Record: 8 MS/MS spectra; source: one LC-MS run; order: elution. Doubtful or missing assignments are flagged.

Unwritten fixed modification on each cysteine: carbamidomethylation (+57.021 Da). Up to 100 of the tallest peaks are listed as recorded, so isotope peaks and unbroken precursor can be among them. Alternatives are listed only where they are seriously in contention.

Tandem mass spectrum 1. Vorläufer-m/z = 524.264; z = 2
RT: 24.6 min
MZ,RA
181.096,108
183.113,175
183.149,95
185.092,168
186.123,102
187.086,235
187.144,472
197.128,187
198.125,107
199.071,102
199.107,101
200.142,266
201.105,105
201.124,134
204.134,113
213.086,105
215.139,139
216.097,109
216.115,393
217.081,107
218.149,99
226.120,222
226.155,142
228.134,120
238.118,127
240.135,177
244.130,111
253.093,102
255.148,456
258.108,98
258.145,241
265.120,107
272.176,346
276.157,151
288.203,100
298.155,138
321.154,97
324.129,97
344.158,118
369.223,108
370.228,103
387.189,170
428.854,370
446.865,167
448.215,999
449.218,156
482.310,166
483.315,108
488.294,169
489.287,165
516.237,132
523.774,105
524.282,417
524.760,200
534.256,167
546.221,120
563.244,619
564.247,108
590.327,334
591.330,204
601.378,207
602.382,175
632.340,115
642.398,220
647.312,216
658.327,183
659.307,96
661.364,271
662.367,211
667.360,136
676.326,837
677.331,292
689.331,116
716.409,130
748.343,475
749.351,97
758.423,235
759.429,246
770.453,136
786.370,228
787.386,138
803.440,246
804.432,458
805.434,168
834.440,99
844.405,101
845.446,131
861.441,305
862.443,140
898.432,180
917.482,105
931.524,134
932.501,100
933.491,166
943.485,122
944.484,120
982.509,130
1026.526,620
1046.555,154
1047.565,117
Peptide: WLTNQEEK
Confidence in the match: 0.90
Formula: C46H70N12O16; Intensity explained: 12%; Stretches of unproven order: N4-E6, E7-K8
Interpreted peaks:
258.15 → y2-H2O
272.18 → a2
276.16 → y2
387.19 → y3-H2O
516.24 → y4-NH3
647.31 → y5
748.34 → y6
749.35 → y6 M+1
844.41 → y7-NH3
861.44 → y7
862.44 → y7 M+1

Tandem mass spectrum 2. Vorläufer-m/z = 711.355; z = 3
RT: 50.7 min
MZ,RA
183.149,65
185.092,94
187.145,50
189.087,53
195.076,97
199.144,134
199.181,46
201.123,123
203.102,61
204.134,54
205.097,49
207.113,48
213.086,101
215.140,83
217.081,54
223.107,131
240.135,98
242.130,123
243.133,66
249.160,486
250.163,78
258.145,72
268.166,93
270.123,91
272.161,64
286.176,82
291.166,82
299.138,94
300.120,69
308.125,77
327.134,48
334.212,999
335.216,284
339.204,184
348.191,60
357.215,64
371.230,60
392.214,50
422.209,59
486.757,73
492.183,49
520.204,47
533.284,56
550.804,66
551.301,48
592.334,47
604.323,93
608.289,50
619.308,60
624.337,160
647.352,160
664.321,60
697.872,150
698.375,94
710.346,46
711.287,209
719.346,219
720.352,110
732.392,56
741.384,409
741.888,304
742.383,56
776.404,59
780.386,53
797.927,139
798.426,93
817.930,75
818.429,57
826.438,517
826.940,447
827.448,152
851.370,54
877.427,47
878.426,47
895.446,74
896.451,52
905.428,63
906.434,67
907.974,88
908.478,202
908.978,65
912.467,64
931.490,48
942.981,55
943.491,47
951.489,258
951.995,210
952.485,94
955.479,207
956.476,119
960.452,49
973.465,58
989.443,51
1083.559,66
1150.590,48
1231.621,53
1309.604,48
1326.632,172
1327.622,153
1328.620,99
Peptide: ETSYGLSFFKPRPGNFER
Confidence in the match: 0.90
Formula: C98H142N26O28; Intensity explained: 43%; Stretches of unproven order: E1-T2, P11-R12, P13-R18
Interpreted peaks:
203.10 → a2
213.09 → b2-H2O
240.14 → internal-GLS-H2O
258.15 → internal-GLS
300.12 → b3-H2O
308.13 → internal-SYG
348.19 → internal-LSF
486.76 → y8²⁺
520.20 → b5-H2O
550.80 → y9²⁺
551.30 → y9²⁺ M+1
624.34 → y10²⁺
697.87 → y11²⁺
698.38 → y11²⁺ M+1
719.35 → y6
720.35 → y6 M+1
732.39 → y12-H2O²⁺
741.38 → y12²⁺
741.89 → y12²⁺ M+1
742.38 → y12²⁺ M+2
797.93 → y13²⁺
798.43 → y13²⁺ M+1
817.93 → y14-NH3²⁺
818.43 → y14-NH3²⁺ M+1
826.44 → y14²⁺
826.94 → y14²⁺ M+1
827.45 → y14²⁺ M+2
906.43 → b16-NH3²⁺
907.97 → y15²⁺
942.98 → y16-NH3²⁺
943.49 → y16-NH3²⁺ M+1
951.49 → y16²⁺
952.00 → y16²⁺ M+1
955.48 → y8-NH3
956.48 → y8-NH3 M+1
1083.56 → y9-NH3

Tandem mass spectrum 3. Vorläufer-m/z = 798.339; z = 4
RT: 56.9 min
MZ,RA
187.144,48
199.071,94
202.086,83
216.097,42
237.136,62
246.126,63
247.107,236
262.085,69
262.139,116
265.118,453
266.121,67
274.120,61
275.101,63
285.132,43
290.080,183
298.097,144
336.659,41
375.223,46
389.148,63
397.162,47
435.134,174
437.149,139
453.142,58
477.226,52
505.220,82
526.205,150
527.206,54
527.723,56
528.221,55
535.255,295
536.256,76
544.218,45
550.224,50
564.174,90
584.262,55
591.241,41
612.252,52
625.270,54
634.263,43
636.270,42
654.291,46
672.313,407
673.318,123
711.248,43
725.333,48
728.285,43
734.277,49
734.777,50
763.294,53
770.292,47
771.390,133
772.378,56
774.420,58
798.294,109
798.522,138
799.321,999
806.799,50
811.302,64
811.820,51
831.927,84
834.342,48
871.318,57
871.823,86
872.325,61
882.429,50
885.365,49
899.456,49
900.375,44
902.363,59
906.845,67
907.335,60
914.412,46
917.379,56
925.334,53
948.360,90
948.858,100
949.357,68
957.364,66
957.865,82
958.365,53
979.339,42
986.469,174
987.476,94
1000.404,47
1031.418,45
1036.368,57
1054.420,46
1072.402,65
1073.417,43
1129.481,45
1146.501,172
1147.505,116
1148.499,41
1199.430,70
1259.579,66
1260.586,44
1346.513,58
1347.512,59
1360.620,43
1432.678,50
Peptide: EYCEFMHGYFHEEATLCSQVHCLDK
Confidence in the match: 0.99
Formula: C138H196N36O44S4; Intensity explained: 54%; Stretches of unproven order: E1-C3, E4-A14, S18-Q19, D24-K25
Interpreted peaks:
216.10 → internal-SQ
237.14 → internal-VH
246.13 → internal-LC-CO
262.09 → internal-CE-CO
262.14 → y2
265.12 → a2
266.12 → a2 M+1
274.12 → internal-LC
275.10 → b2-H2O
285.13 → internal-FH
290.08 → internal-CE
298.10 → internal-HC
336.66 → y5²⁺
375.22 → y3
389.15 → internal-CLD
397.16 → internal-VHC
435.13 → b3-H2O
437.15 → internal-CEF
453.14 → b3
505.22 → internal-HGYF
526.21 → internal-HCLD
527.21 → internal-HCLD M+1
535.26 → y4
536.26 → y4 M+1
564.17 → b4-H2O
672.31 → y5
673.32 → y5 M+1
711.25 → b5-H2O
771.39 → y6
806.80 → b12-H2O²⁺
871.32 → b13-H2O²⁺
871.82 → b13-H2O²⁺ M+1
872.33 → b13-H2O²⁺ M+2
906.85 → b14-H2O²⁺
957.36 → b15-H2O²⁺
957.87 → b15-H2O²⁺ M+1
958.37 → b15-H2O²⁺ M+2
979.34 → b7-H2O
986.47 → y8
987.48 → y8 M+1
1036.37 → b8-H2O
1129.48 → y9-NH3
1146.50 → y9
1147.51 → y9 M+1
1148.50 → y9 M+2
1199.43 → b9-H2O
1259.58 → y10
1260.59 → y10 M+1
1360.62 → y11

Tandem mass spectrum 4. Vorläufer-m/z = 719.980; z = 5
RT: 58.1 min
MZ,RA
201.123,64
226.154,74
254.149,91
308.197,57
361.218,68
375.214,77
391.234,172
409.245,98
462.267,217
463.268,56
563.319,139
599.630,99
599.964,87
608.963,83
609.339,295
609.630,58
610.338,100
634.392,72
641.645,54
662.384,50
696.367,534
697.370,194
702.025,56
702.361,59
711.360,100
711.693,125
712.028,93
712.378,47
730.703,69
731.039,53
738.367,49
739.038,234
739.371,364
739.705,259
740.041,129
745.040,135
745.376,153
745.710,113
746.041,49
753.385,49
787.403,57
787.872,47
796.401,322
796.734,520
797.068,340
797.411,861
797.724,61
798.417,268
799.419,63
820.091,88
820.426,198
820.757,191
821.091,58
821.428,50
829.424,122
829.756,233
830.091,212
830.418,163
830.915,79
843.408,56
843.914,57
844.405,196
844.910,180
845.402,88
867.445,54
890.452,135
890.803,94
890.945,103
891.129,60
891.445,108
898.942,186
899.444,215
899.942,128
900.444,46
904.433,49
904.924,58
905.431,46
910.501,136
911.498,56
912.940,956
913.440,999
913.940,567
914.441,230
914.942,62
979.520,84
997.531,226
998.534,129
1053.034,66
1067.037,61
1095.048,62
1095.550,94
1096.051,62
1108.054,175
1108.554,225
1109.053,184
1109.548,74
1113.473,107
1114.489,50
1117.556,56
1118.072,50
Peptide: AFRHPEEM[+15.9949]DRPHAPHPPLTPGVLSLTSFTSVR
Confidence in the match: 0.30
Other possibilities: AFRHPEEMDRPHAPHPPLTP[+15.9949]GVLSLTSFTSVR (prob. 0.25); AFRHPEEMDRPHAPH[+15.9949]PPLTPGVLSLTSFTSVR (prob. 0.15); AFRHPEEMDRPHAP[+15.9949]HPPLTPGVLSLTSFTSVR (prob. 0.10); another sequence or form (prob. 0.20)
The fragments leave the site open.
Interpreted peaks, taking the likeliest candidate:
254.15 → internal-PGV
308.20 → internal-PPL
361.22 → y3
375.21 → b3
409.25 → internal-PPLT
462.27 → y4
463.27 → y4 M+1
563.32 → internal-PPLTPG
608.96 → b15³⁺
609.34 → y5
610.34 → y5 M+1
696.37 → y6
697.37 → y6 M+1
711.36 → b18³⁺
711.69 → b18³⁺ M+1
712.03 → b18³⁺ M+2
738.37 → b6
745.04 → b19³⁺
745.38 → b19³⁺ M+1
745.71 → b19³⁺ M+2
746.04 → b19³⁺ M+3
796.40 → b21³⁺
796.73 → b21³⁺ M+1
797.07 → b21³⁺ M+2
797.41 → y7
798.42 → y7 M+1
799.42 → y7 M+2
829.42 → b22³⁺
829.76 → b22³⁺ M+1
830.09 → b22³⁺ M+2
830.42 → b22³⁺ M+3
844.41 → b14²⁺
844.91 → b14²⁺ M+1
910.50 → y8
911.50 → y8 M+1
912.94 → b15²⁺
913.44 → b15²⁺ M+1
913.94 → b15²⁺ M+2
914.44 → b15²⁺ M+3
979.52 → y9-H2O
997.53 → y9
998.53 → y9 M+1
1108.05 → b19-H2O²⁺
1108.55 → b19-H2O²⁺ M+1
1109.05 → b19-H2O²⁺ M+2
1109.55 → b19-H2O²⁺ M+3

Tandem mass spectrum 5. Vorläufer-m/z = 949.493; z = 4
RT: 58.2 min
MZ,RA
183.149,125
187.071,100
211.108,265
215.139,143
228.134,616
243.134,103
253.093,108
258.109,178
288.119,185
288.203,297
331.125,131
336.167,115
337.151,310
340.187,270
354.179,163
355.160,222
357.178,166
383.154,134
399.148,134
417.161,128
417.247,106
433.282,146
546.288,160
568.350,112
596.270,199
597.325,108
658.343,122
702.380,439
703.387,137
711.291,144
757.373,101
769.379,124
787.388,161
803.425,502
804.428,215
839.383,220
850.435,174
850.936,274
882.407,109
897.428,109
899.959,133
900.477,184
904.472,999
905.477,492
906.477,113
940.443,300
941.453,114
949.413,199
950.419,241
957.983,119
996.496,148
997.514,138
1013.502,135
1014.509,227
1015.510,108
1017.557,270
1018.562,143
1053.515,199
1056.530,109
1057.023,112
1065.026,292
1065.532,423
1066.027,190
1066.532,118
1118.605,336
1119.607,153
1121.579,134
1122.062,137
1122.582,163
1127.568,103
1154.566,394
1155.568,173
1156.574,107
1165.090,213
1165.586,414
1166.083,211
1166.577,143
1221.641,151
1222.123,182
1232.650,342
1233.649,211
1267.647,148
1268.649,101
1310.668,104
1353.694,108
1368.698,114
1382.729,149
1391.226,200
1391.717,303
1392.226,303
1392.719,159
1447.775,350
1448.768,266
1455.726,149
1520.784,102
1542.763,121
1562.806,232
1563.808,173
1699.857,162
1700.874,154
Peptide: VQETGEIKEPLEISISQDVHDSKNTLTTGVEEIR
Confidence in the match: 0.99
Formula: C161H268N44O61; Intensity explained: 67%; Stretches of unproven order: V1-Q2, T4-I7, P10-E12, S16-D18, S22-K23, G29-V30, I33-R34
Interpreted peaks:
187.07 → internal-GE
211.11 → b2-NH3
215.14 → internal-TL
228.13 → b2
243.13 → internal-EI
253.09 → internal-HD
258.11 → internal-QE
288.12 → internal-ETG
288.20 → y2
331.13 → internal-SQD
340.19 → internal-EPL
357.18 → b3
417.16 → internal-ETGE
417.25 → y3
546.29 → y4
702.38 → y6
703.39 → y6 M+1
757.37 → b7
803.43 → y7
804.43 → y7 M+1
850.44 → y15²⁺
850.94 → y15²⁺ M+1
899.96 → y16²⁺
904.47 → y8
905.48 → y8 M+1
906.48 → y8 M+2
996.50 → b9-H2O
1014.51 → b9
1015.51 → b9 M+1
1017.56 → y9
1018.56 → y9 M+1
1065.03 → y19²⁺
1065.53 → y19²⁺ M+1
1066.03 → y19²⁺ M+2
1066.53 → y19²⁺ M+3
1118.61 → y10
1119.61 → y10 M+1
1121.58 → y20²⁺
1165.09 → y21²⁺
1165.59 → b21-H2O²⁺
1166.08 → b21-H2O²⁺ M+1
1166.58 → b21-H2O²⁺ M+2
1221.64 → y22²⁺
1232.65 → y11
1233.65 → y11 M+1
1353.69 → b12
1391.23 → y25²⁺
1391.72 → y25²⁺ M+1
1392.23 → y25²⁺ M+2
1392.72 → y25²⁺ M+3
1447.78 → y13
1448.77 → y13 M+1
1455.73 → y26²⁺
1562.81 → y14
1563.81 → y14 M+1
1699.86 → y15
1700.87 → y15 M+1

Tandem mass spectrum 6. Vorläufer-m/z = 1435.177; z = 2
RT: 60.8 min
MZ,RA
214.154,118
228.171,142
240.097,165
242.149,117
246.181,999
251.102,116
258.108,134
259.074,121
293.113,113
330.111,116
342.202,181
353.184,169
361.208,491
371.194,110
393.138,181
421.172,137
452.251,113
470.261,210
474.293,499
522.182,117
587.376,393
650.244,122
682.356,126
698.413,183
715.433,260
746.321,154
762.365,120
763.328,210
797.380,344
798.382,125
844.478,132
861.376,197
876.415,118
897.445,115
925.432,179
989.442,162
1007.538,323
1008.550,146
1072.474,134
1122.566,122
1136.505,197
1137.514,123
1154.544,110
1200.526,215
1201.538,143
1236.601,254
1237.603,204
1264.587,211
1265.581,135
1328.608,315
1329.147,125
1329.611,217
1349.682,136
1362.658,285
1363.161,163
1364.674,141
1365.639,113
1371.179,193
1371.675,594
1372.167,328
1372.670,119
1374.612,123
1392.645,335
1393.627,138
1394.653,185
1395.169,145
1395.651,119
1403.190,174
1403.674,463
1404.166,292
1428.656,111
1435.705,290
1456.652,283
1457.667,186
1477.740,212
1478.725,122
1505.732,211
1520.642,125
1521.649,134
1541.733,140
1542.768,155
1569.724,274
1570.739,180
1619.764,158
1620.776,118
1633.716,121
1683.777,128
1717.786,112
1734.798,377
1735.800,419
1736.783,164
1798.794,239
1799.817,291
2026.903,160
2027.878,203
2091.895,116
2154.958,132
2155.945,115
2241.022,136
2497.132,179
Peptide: EM[+15.9949]AEIRDQM[+15.9949]QQQLNDYEQLLDVK
Confidence in the match: 0.99
Formula: C119H193N33O45S2; Intensity explained: 46%; Stretches of unproven order: E1-D7, M9-Q11, V22-K23
Interpreted peaks:
228.17 → y2-H2O
246.18 → y2
259.07 → b2-H2O
330.11 → b3-H2O
342.20 → internal-LLD
353.18 → internal-EQL-H2O
361.21 → y3
371.19 → internal-EQL
393.14 → internal-NDY
421.17 → internal-YEQ
470.26 → internal-QLLD
474.29 → y4
522.18 → internal-NDYE
587.38 → y5
682.36 → b6-CH4SO
698.41 → y6-NH3
715.43 → y6
797.38 → b7-CH4SO
798.38 → b7-CH4SO M+1
844.48 → y7
861.38 → b7
925.43 → b8-CH4SO
989.44 → b8
1007.54 → y8
1008.55 → y8 M+1
1072.47 → b9-CH4SO
1122.57 → y9
1200.53 → b10-CH4SO
1201.54 → b10-CH4SO M+1
1236.60 → y10
1237.60 → y10 M+1
1349.68 → y11
1456.65 → b12-CH4SO
1457.67 → b12-CH4SO M+1
1477.74 → y12
1520.64 → b12
1521.65 → b12 M+1
1569.72 → b13-CH4SO
1570.74 → b13-CH4SO M+1
1633.72 → b13
1683.78 → b14-CH4SO
1798.79 → b15-CH4SO

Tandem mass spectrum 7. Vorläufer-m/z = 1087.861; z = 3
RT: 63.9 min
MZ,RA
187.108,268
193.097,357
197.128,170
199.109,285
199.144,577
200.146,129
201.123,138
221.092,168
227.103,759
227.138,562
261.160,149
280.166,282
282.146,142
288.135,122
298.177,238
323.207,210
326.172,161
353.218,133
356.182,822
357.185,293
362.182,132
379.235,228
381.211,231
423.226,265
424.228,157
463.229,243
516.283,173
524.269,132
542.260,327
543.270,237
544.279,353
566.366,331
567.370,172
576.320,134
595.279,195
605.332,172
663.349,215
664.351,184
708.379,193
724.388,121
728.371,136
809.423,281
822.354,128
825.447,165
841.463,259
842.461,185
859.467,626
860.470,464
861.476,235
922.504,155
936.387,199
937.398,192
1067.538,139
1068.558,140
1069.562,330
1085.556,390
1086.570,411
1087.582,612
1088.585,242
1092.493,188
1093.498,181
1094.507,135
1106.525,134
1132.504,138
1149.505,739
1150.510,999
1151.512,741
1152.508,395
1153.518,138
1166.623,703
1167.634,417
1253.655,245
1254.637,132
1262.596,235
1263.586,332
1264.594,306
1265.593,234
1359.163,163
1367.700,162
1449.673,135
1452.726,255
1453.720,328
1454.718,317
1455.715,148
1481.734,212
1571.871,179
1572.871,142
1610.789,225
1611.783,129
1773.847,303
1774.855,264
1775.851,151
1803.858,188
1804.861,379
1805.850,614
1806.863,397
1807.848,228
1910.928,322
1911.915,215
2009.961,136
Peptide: DVPAYSQDTFKVHYENNSPFLTITSMTR
Confidence in the match: 0.90
Formula: C145H217N37O47S; Intensity explained: 18%; Stretches of unproven order: D1-K11, T24-R28
Interpreted peaks:
187.11 → a2
595.28 → y5
708.38 → y6
809.42 → y7
922.50 → y8
1069.56 → y9
1166.62 → y10
1167.63 → y10 M+1
1253.66 → y11
1367.70 → y12
1481.73 → y13
1610.79 → y14
1611.78 → y14 M+1
1773.85 → y15
1774.86 → y15 M+1
1775.85 → y15 M+2
1910.93 → y16
1911.92 → y16 M+1
2009.96 → y17

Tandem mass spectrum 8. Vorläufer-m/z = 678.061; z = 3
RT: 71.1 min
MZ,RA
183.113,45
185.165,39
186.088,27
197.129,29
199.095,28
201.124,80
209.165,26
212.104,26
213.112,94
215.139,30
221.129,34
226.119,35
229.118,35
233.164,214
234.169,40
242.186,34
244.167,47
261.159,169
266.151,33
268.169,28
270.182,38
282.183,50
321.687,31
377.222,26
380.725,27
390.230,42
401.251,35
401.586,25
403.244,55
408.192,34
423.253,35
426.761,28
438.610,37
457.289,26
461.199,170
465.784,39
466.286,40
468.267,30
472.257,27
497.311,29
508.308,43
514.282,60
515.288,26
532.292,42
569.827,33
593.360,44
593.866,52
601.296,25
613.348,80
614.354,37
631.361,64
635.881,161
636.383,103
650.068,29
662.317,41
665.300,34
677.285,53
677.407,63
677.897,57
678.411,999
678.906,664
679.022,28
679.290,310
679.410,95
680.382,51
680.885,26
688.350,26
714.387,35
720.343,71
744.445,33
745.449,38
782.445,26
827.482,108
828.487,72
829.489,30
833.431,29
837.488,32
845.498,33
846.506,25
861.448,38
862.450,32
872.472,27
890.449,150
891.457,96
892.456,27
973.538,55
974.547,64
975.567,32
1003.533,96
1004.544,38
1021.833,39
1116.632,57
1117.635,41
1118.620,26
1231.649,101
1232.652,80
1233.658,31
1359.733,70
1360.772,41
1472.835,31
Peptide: FLVTVIKDLLGLCEQKR
Confidence in the match: 0.99
Formula: C92H158N24O25S; Intensity explained: 21%; Stretches of unproven order: F1-L2, V3-I6, E14-R17
Interpreted peaks:
233.16 → a2
234.17 → a2 M+1
261.16 → b2
680.38 → y11²⁺
680.89 → y11²⁺ M+1
720.34 → y5
833.43 → y6
890.45 → y7
891.46 → y7 M+1
892.46 → y7 M+2
1003.53 → y8
1004.54 → y8 M+1
1116.63 → y9
1117.64 → y9 M+1
1231.65 → y10
1232.65 → y10 M+1
1233.66 → y10 M+2
1359.73 → y11
1472.84 → b13

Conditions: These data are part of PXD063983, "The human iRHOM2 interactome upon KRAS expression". The biological source of the sample is Homo sapiens. Experimental condition: material: cells (anti-HA immunoprecipitate); genotype: HA-iRhom2 wild type; treatment: GFP control; medium: DMEM high glucose with 10% FBS; extract: anti-HA pull-down, on-bead tryptic digest. Digestion protease: trypsin. How were the spectra acquired? On Q Exactive, using HCD.